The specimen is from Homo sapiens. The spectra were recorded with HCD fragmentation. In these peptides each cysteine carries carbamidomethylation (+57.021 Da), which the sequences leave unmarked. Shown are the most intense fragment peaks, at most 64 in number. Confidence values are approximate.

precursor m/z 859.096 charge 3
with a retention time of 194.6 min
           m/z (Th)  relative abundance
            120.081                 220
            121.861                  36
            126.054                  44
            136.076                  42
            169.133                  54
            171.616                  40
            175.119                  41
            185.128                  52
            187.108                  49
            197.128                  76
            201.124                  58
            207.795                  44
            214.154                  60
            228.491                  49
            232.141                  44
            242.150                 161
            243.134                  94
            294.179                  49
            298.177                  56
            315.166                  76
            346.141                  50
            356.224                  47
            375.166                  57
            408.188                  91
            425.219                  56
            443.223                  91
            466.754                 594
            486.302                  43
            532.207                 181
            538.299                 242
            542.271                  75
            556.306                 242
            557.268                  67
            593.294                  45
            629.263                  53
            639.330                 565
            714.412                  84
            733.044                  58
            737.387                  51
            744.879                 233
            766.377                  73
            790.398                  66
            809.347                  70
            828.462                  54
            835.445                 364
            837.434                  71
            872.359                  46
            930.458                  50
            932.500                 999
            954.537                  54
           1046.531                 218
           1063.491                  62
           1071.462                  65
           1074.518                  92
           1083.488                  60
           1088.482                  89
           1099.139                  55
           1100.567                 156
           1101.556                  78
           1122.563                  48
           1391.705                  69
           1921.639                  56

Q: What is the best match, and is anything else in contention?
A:
1) QLNSLPTM[Oxidation]EGPPTFNPPVPYFGR (confidence 0.99)

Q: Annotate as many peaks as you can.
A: 120.081 -> imm(F); 136.076 -> imm(Y); 169.133 -> int(PV-CO); 175.119 -> y1; 197.128 -> int(PV); 201.124 -> int(SL); 214.154 -> a2; 232.141 -> y2; 242.150 -> b2; 294.179 -> int(PPV); 298.177 -> int(SLP); 315.166 -> int(LNS); 346.141 -> int(PTM[Oxidation]); 408.188 -> int(PYF); 425.219 -> b4-H2O; 443.223 -> b4; 466.754 -> y8(2+); 532.207 -> int(PTM[Oxidation]EG); 538.299 -> b5-H2O; 542.271 -> y4; 556.306 -> b5; 557.268 -> int(PPTFN); 629.263 -> int(PTM[Oxidation]EGP); 639.330 -> y5; 737.387 -> b7-NH3; 744.879 -> y13(2+); 835.445 -> y7; 932.500 -> y8; 1046.531 -> y9; 1101.556 -> y20-H2O(2+); 1391.705 -> y12

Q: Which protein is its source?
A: Galectin-4 (LGALS4, P56470), residues 175 to 197.

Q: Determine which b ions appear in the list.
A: b2, b4 and b5.

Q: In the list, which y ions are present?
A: y1, y2, y4, y5, y7, y8, y9, y12 and y13.